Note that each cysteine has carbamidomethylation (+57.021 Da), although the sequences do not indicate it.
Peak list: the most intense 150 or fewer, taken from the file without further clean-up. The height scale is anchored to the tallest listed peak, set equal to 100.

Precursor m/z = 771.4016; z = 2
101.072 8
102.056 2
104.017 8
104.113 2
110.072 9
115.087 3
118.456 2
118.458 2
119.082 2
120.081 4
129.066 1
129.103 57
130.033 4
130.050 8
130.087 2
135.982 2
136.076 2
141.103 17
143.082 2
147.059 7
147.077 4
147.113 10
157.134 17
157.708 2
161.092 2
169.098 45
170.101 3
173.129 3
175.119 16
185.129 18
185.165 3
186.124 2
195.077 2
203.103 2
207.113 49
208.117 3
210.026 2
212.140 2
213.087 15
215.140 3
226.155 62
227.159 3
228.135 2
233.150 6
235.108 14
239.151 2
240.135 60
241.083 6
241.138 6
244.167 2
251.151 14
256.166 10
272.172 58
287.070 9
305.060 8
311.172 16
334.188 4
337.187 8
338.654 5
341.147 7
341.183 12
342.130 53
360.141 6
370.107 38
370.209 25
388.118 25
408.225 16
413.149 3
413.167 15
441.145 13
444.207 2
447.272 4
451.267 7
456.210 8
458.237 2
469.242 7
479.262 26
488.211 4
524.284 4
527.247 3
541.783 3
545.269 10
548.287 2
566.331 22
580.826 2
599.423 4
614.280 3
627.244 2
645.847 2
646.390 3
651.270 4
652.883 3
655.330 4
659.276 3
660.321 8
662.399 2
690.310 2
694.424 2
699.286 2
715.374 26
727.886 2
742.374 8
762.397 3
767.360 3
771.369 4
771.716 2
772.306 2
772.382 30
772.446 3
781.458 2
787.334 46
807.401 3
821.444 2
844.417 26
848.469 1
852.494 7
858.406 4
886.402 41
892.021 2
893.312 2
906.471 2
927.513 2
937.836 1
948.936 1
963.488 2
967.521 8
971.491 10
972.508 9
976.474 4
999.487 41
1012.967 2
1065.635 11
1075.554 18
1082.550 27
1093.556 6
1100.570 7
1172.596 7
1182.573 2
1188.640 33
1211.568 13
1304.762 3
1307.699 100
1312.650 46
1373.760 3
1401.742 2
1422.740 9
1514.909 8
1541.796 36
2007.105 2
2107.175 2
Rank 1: SFPKDDASKPVHLT (0.99)
Modified residues: none
Monoisotopic mass: 1540.7886 Da
Error: +0.1 ppm
Bond coverage: 11 of 13
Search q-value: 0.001
From protein: Large ribosomal subunit protein uL3 (Rpl3, P27659)
Taxon: Mus musculus
Peptide ends: one end was not made by the enzyme
Ions assigned: y1-H2O at 102.056, H immonium at 110.072, F immonium at 120.081, a2 at 207.113, a2 iso1 at 208.117, y2-H2O at 215.140, y2 at 233.150, b2 at 235.108, int(PVH) at 334.188, int(PKD) at 341.183, y3 at 370.209, int(PVHL) at 447.272, y4-H2O at 451.267, int(PKDD) at 456.210, int(PKDDA) at 527.247, y10^2+ at 541.783, y5 at 566.331, int(PKDDAS) at 614.280, b12^2+ at 655.330, b6 at 690.310, y6 at 694.424, y13^2+ at 727.886, parent-H2O^2+ at 762.397, y7 at 781.458, y8 at 852.494, y9 at 967.521, b9 at 976.474, y10 at 1082.550, b11 at 1172.596, y12 at 1307.699, b13 at 1422.740, parent at 1541.796

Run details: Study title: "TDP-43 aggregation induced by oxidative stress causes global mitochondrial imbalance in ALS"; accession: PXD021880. The sample originates from Mus musculus. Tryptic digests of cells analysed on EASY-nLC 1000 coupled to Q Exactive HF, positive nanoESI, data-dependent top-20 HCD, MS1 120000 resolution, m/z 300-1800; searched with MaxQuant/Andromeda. The protease here was trypsin. MS/MS acquired on Q Exactive HF. Fragment peaks have been charge-reduced to 1+ wherever their charge could be determined.